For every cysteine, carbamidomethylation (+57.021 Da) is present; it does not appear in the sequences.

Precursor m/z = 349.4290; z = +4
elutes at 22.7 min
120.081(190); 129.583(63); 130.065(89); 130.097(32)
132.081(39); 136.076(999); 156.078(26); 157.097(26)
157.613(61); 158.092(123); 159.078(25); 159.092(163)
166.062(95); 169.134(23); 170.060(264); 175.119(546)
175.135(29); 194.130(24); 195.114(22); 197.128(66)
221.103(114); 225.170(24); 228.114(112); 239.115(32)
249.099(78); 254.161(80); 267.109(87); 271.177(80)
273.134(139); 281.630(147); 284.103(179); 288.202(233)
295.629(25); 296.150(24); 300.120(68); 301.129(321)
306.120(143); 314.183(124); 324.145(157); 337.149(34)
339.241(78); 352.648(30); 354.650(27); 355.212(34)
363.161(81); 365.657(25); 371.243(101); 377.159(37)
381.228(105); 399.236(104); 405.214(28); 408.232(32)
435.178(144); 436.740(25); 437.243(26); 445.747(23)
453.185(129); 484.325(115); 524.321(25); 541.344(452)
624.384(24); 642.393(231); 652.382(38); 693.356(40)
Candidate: YHWEHTGLT[Dehydrated]LR, very likely
Modifications: dehydration on T9
Chemical formula: C65H91N19O16
Theoretical neutral mass: 1393.6891 Da
Mass error: -1.6 ppm
Intensity explained: 65%
Cleavages seen: 7 of 10
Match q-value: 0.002
Observed mass: 1393.687 Da
Order taken from the database: Y1-H2, W3-H5
Marked peaks:
- 175.119: y1
- 288.202: y2
- 371.243: y3
- 484.325: y4
- 541.344: y5
- 271.177: y5(2+)
- 642.393: y6
- 301.129: b2
- 377.159: b5(2+)
- 158.092: y1-17
- 524.321: y5-17
- 624.384: y6-18
- 381.228: y7-18(2+)
- 445.747: y8-18(2+)
- 273.134: a2
- 159.078: int TG
- 169.134: int LT[Dehydrated]-28
- 197.128: int LT[Dehydrated]
- 221.103: int HT-18
- 239.115: int HT
- 249.099: int EH-18
- 267.109: int EH
- 296.150: int HW-28
- 324.145: int HW
- 435.178: int HWE-18
- 453.185: int HWE
- 136.076: immonium Y
- 159.092: immonium W

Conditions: Taxon: Homo sapiens. Sample details: material: serum; clinical group: HLA-conferred type 1 diabetes risk. The peptides result from digestion with trypsin. Measured on Q Exactive HF (HCD).